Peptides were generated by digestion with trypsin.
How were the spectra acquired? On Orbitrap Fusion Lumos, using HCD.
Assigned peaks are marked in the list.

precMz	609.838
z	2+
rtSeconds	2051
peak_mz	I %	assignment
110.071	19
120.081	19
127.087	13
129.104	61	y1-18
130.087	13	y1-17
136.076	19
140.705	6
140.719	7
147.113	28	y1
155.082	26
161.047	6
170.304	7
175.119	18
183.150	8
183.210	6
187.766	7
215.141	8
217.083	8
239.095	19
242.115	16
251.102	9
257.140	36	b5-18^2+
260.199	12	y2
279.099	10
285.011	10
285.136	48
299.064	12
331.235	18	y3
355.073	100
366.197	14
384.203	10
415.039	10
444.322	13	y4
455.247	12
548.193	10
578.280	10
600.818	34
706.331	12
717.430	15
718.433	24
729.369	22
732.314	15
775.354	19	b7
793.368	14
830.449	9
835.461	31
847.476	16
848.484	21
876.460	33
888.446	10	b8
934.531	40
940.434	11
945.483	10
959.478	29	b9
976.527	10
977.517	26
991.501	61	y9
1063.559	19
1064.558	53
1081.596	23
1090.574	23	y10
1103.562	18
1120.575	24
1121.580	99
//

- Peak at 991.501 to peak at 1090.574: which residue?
  The residue matching the gap of 99.073 is valine (V), residue mass 99.068.

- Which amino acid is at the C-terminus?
  K, that is, lysine.

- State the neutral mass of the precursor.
  1217.661 Da, obtained as 2 × (m/z − 1.00728).

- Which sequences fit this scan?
  KVDSTEDIAIK
Probability: 0.99
Competing matches: none

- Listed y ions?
  y1, y2, y3, y4, y9 and y10.

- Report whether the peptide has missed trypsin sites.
  The sequence shows 1: after K1.

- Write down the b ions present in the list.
  b7, b8 and b9.

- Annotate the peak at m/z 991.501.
  The peak at m/z 991.501 is assigned to y9, which represents the last 9 residues (DSTEDIAIK), charge 1+.